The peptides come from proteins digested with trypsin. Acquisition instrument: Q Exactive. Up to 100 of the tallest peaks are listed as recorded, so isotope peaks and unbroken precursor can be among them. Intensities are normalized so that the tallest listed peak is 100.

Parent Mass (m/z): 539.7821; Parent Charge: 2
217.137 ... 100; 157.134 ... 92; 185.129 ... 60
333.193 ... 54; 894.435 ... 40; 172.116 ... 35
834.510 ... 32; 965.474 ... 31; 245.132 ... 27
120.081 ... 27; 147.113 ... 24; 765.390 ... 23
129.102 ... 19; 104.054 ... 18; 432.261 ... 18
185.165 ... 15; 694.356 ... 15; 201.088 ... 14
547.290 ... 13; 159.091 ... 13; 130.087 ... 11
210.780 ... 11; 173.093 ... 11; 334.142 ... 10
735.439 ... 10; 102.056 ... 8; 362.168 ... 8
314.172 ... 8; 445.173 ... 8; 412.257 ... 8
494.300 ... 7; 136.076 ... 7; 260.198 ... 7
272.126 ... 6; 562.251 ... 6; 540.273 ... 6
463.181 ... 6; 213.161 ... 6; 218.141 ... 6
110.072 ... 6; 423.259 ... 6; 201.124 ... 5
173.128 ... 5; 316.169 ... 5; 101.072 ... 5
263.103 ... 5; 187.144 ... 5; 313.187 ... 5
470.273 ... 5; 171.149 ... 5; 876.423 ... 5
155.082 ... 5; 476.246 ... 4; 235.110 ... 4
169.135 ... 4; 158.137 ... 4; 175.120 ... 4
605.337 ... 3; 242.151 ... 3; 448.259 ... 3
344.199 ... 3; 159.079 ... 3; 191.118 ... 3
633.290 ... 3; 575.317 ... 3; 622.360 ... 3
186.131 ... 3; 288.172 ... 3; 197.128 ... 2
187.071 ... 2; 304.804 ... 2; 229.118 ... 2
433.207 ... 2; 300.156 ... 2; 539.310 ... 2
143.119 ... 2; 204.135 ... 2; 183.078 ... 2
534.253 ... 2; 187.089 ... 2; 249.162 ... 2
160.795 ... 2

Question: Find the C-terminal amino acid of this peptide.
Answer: Lysine, written K.

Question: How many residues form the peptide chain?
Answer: 9 amino acid residues.

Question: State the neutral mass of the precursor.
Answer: 1077.550 Da, i.e. (m/z − 1.00728) × 2.

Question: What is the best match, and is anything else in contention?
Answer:
#1 LAEAFDVWK (secure, 99%)

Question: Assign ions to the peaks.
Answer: y1 = 147.113, y2 = 333.193, y3 = 432.261, y4 = 547.290, y5 = 694.356, y6 = 765.390, y7 = 894.435, y8 = 965.474, b2 = 185.129, b3 = 314.172, y1-H2O = 129.102, y1-NH3 = 130.087, y2-NH3 = 316.169, y7-H2O = 876.423, a2 = 157.134, internal AE-CO = 173.093, internal AE-H2O = 183.078, internal AE = 201.088, internal FD-CO = 235.110, internal FD = 263.103, internal AEA = 272.126, internal AFD = 334.142, internal AFDV = 433.207, internal EAFD = 463.181, Imm-E = 102.056, Imm-F = 120.081, Imm-W = 159.091, a2 iso1 = 158.137, b2 iso1 = 186.131

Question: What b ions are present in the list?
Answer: b2 and b3.